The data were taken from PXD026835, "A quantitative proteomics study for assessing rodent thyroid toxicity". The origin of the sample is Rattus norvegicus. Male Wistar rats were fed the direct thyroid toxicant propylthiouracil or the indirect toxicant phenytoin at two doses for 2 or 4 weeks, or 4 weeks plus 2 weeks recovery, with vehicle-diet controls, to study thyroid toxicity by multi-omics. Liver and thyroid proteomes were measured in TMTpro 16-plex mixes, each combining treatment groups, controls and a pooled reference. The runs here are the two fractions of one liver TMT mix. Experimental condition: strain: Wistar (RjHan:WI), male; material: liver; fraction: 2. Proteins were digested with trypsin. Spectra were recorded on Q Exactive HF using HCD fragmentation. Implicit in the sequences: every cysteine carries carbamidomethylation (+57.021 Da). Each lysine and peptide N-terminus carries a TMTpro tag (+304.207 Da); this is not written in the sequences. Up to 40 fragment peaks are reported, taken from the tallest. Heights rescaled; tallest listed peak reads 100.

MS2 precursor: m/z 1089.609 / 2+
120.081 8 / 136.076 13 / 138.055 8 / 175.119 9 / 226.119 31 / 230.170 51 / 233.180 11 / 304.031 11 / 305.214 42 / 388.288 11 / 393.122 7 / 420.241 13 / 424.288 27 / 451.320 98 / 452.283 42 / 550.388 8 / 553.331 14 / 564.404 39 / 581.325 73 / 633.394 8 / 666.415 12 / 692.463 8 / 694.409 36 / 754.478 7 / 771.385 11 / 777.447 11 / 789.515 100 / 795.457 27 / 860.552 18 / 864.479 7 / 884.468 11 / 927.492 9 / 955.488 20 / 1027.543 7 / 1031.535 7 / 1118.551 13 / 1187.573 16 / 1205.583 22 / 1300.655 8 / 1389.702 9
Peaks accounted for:
- y1, 451.320
- y2, 564.404
- y3, 692.463
- y4, 789.515
- y5, 860.552
- b1, 452.283
- b2, 581.325
- b3, 694.409
- b4, 795.457
- b5, 955.488
- b6, 1118.551
- b7, 1205.583
- b9, 1389.702
- b4-H2O, 777.447
- b7-H2O, 1187.573
- b8-H2O, 1300.655
- a1, 424.288
- a2, 553.331
- a3, 666.415
- a5, 927.492
- int. PQ, 226.119
- immonium F, 120.081
- immonium Y, 136.076
- whole tag, 305.214
Call: FELTCYSLAPQIK - almost certain
Molecular formula: C88[13C]14H162N18[15N]4O27S; Intensity explained: 79%; Bonds covered: 12 of 12; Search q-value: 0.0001; From protein: Argininosuccinate synthase (Ass1, P09034); Organism: Rattus norvegicus; Residues the ladder does not order: none